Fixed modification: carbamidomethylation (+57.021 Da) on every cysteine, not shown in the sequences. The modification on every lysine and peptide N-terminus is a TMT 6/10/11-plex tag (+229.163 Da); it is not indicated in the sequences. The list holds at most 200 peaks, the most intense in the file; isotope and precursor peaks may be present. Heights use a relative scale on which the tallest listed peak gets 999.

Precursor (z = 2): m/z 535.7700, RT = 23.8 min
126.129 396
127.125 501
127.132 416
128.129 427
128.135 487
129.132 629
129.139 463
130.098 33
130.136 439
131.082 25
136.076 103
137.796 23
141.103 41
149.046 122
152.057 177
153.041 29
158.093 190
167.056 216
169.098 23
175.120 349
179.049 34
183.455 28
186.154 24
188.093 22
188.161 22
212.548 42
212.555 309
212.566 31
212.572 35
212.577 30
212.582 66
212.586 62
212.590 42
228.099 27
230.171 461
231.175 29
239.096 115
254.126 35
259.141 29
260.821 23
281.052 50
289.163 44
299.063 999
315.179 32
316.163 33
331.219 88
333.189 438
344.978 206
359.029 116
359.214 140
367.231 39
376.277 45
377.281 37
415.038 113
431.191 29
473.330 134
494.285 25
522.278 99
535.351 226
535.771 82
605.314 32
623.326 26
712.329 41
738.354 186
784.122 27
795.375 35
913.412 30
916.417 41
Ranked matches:
#1 EYTDGTR (very strong)
Mods: only the fixed ones
Formula: C42[13C]4H72N11[15N]O17
Precursor mass error: +1.1 ppm
Bond coverage: 6 of 6
Protein match: Microtubule-associated tumor suppressor 1 homolog (Mtus1, Q5HZI1)
Location: 268-274
Residues the ladder does not order: none
Ions assigned:
- 175.12: y1
- 333.19: y3
- 712.33: y6
- 359.21: b1
- 522.28: b2
- 623.33: b3
- 738.35: b4
- 795.38: b5
- 158.09: y1-NH3
- 259.14: y2-NH3
- 315.18: y3-H2O
- 316.16: y3-NH3
- 431.19: y4-NH3
- 605.31: b3-H2O
- 331.22: a1
- 494.29: a2
- 535.77: prec²⁺
- 136.08: imm. Y
- 230.17: cleaved tag
- 126.13: reporter
- 127.13: reporter
- 127.13: reporter
- 128.13: reporter
- 128.14: reporter
- 129.13: reporter
- 129.14: reporter
- 130.14: reporter
- 231.18: cleaved tag 13C

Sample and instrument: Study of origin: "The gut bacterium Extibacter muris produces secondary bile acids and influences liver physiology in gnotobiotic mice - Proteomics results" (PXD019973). Material from Mus musculus was analysed. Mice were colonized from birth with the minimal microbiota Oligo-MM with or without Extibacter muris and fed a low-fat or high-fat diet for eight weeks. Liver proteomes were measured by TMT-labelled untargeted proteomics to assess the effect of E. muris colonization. Sample details: material: liver. The proteins had been digested by trypsin. Mass spectrometer: Q Exactive HF.